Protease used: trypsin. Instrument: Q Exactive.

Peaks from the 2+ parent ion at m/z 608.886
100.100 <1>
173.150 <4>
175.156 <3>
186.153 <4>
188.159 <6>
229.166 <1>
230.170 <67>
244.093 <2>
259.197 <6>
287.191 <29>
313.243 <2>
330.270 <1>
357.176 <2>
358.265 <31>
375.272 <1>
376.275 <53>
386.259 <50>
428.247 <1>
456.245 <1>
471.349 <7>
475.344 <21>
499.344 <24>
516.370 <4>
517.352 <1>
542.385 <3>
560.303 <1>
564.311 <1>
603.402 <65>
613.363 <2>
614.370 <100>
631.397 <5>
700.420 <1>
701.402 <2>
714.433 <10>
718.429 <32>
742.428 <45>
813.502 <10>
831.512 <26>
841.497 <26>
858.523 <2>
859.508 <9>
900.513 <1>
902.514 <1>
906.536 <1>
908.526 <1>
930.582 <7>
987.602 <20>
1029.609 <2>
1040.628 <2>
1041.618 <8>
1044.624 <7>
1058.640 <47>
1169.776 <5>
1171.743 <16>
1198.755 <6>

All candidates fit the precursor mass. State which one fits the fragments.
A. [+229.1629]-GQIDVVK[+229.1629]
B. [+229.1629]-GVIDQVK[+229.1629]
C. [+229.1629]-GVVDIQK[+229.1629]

Select B ([+229.1629]-GVIDQVK[+229.1629]).

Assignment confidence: 99%
Explained peaks: 614.370 b4, 230.170 cleaved tag, 603.402 y3, 376.275 y1, 386.259 b2, 742.428 b5, 718.429 y4, 358.265 a2, 287.191 b1, 841.497 b6, 831.512 y5, 499.344 b3, 475.344 y2, 714.433 a5, 813.502 y5-H2O, 930.582 y6, 471.349 a3, 259.197 a1, 701.402 y4-NH3, 357.176 internal IDQ, 244.093 internal DQ, 700.420 y4-H2O, 456.245 internal VIDQ